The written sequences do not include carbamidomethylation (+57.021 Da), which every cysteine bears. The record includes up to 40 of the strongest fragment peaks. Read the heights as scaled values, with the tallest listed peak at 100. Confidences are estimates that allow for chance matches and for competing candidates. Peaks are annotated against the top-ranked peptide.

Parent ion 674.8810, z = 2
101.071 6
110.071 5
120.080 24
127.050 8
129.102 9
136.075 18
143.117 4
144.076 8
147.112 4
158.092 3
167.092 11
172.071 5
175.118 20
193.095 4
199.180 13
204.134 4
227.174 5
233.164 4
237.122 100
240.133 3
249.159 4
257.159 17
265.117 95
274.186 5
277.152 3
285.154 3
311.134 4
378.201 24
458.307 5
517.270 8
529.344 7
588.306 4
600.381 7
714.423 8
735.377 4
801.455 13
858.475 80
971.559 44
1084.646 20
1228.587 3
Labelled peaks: 175.12 y1 +R | 274.19 y2 +V | 458.31 y4 +AI | 529.34 y5 +A | 600.38 y6 +A | 714.42 y7 +N | 801.46 y8 +S | 858.48 y9 +G | 971.56 y10 +L | 1084.65 y11 +L | 265.12 b2 +TY | 378.20 b3 +L | 158.09 y1-NH3 | 257.16 y2-NH3 | 237.12 a2 | 199.18 LL-CO internal | 227.17 LL internal | 249.16 YL-CO internal | 277.15 YL internal | 136.08 immonium Y
Leading candidate: TYLLGSNAAAIVR (0.99)
Molecular formula: C60H101N17O18 | Theoretical neutral mass: 1347.7510 Da | Mass error: -2.7 ppm | Cleavages seen: 10 of 12 | Order not fixed by the main ion series: T1-Y2, A10-I11

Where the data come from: Proteolysis: trypsin. Fragmentation by HCD; spectra measured on Q Exactive HF.